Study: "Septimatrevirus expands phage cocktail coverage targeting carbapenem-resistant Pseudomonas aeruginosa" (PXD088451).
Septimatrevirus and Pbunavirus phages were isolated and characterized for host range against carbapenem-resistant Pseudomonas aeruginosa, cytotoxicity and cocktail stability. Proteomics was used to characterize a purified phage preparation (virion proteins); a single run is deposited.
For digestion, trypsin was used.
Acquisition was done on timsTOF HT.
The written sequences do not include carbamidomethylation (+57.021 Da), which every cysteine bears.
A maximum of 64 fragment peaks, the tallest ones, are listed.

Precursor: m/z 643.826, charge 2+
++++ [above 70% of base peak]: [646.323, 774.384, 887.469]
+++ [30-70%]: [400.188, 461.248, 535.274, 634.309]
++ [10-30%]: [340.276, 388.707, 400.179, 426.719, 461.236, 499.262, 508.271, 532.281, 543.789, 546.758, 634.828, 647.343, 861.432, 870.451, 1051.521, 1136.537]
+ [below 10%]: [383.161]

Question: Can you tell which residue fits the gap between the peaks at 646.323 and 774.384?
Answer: Gap of 128.061 observed, consistent with residue mass 128.059 for glutamine (Q).

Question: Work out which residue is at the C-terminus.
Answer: Arginine (R).

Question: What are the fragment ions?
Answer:
ion	m/z
y4	461.248
y5 +A	532.281
y6 +N	646.323
y7 +Q	774.384
y8 +L	887.469
y9²⁺ +Q	508.271
y10²⁺ +A	543.789
b4	400.179
y8-NH3	870.451
y9-H2O²⁺	499.262
y10-NH3²⁺	535.274
b4-NH3	383.161
precursor-H2O²⁺	634.828

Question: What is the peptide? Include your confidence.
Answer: AEAQLQNASAQR, very high, 99%

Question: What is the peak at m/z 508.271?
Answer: That peak, m/z 508.271, is y9²⁺: the last 9 residues (QLQNASAQR), charge 2+.

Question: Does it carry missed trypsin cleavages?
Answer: It has none.